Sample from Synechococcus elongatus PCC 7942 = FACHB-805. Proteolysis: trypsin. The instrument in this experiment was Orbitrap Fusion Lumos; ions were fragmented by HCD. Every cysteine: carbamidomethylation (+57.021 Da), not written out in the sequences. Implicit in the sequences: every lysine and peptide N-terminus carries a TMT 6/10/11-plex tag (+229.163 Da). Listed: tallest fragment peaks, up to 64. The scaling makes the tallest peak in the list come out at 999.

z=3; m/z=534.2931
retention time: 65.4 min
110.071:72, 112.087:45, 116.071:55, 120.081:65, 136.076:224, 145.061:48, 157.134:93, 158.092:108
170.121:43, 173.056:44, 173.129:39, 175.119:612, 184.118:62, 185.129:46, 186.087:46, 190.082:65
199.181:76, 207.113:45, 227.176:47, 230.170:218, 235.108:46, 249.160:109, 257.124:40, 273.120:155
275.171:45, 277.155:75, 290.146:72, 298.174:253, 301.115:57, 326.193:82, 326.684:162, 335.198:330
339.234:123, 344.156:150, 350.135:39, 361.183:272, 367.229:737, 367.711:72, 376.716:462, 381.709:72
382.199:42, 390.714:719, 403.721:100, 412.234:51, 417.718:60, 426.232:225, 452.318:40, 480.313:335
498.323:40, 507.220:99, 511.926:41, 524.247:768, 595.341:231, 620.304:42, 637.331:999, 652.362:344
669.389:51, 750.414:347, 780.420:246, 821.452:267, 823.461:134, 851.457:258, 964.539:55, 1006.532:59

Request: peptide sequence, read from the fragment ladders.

With a charge of 3+, the precursor at m/z 534.2931 amounts to 1599.857 Da as a neutral molecule.

y ladder (C-terminus first), start = water + proton (19.018):
y1 175.119: +156.101 = R
y2 290.146: +115.027 = D
y3 361.183: +71.037 = A
y4 524.247: +163.064 = Y
y5 637.331: +113.084 = L/I
y6 750.414: +113.083 = L/I
y7 821.452: +71.038 = A
y9 1006.532: +185.080 = a gap that fits A + N, or G + Q (order open)
Remaining mass between the last y ion and MH+: 594.33 = a gap, not read here

b series from the N-terminal end, starting value H+ (1.007):
b1 367.229: +366.222 = H with the terminal +229.16
b2 480.313: +113.084 = L/I
b3 595.341: +115.028 = tentatively D
b4 652.362: +57.021 = G
b5 780.420: +128.058 = Q
b6 851.457: +71.037 = A
b7 964.539: +113.082 = L/I

Together the steps give HL[115.028]GQALLYADR, with each open stretch written as its mass. Leu and Ile weigh the same, so both are written L.

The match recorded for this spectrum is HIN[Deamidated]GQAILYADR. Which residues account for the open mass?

- N[Deamidated]: calculated 115.027, observed 115.028
The peptide's calculated mass is 1599.857 Da.

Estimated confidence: 99%
Identified fragments:
ion	m/z
Imm-H	110.071
Imm-R-NH3	112.087
Imm-Y	136.076
internal N[Deamidated]G-CO	145.061
internal AI-CO	157.134
y1-NH3	158.092
internal N[Deamidated]G	173.056
y1	175.119
b1++	184.118
internal AI	185.129
internal GQ	186.087
internal IL-CO	199.181
internal YA-CO	207.113
internal IL	227.176
cleaved tag	230.170
internal YA	235.108
internal LY-CO	249.160
internal GQA	257.124
y2-NH3	273.120
internal LY	277.155
y2	290.146
b3++	298.174
internal N[Deamidated]GQ	301.115
b4++	326.684
a1	339.234
y3-NH3	344.156
internal YAD	350.135
y3	361.183
b1	367.229
b5-H2O++	381.709
b5-NH3++	382.199
b5++	390.714
b6-NH3++	417.718
b6++	426.232
a2	452.318
b2	480.313
y4-NH3	507.220
y4	524.247
b3	595.341
y5-NH3	620.304
y5	637.331
b4	652.362
y6	750.414
b5	780.420
y7	821.452
a6	823.461
b6	851.457
b7	964.539
y9	1006.532